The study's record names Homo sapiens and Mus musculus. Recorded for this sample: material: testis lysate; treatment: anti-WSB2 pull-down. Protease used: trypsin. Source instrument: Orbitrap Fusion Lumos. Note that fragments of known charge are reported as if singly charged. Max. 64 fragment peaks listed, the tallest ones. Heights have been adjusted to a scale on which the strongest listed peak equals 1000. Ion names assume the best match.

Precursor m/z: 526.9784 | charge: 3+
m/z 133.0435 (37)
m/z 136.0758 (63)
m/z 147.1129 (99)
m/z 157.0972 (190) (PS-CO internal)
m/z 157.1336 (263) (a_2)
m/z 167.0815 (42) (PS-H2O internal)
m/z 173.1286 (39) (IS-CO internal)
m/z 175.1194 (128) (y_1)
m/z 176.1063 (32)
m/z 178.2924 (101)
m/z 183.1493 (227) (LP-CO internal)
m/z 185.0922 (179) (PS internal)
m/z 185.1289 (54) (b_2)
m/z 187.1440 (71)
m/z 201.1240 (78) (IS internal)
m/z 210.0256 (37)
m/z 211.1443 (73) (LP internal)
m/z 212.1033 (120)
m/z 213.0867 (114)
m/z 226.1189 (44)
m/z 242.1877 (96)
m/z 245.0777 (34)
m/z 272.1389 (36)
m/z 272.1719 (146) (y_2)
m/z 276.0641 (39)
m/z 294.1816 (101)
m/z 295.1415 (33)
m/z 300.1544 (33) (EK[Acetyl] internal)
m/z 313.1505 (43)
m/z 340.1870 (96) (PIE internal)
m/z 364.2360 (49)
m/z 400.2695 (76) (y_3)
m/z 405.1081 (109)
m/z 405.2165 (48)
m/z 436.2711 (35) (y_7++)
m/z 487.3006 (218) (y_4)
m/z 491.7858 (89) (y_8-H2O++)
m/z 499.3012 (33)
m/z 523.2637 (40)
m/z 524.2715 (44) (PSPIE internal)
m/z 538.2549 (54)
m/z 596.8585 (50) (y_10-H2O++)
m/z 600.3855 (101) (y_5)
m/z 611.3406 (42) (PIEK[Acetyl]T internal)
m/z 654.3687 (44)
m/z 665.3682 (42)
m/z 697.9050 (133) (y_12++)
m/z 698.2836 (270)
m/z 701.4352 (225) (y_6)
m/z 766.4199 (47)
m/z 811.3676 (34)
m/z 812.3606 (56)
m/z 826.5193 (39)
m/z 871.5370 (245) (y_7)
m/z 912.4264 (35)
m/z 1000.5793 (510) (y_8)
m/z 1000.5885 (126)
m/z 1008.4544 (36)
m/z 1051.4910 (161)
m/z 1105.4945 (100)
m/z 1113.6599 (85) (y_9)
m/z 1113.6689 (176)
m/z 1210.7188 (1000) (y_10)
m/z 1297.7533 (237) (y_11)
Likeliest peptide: ALPSPIEK[Acetyl]TISKPR, 0.90
PTMs: acetylation on K8
Formula: C71H123N19O21
Mass error: -0.5 ppm
Bond coverage: 12 of 13
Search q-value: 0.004
Measured neutral mass: 1577.913 Da
Order not shown by the fragments: A1-L2